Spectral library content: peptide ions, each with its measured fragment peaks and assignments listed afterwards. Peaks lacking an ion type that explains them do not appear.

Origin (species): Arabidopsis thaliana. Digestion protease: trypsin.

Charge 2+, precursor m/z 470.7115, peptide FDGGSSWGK
m/z:147.112 i:251 assignment:y1
m/z:204.136 i:218 assignment:y2
m/z:235.107 i:422 assignment:a2
m/z:263.102 i:216 assignment:b2
m/z:390.214 i:242 assignment:y3
m/z:477.245 i:155 assignment:y4
m/z:564.277 i:113 assignment:y5
m/z:621.298 i:142 assignment:y6
m/z:678.319 i:999 assignment:y7
m/z:775.338 i:139 assignment:y8-H2O
m/z:793.344 i:727 assignment:y8
Estimated confidence: high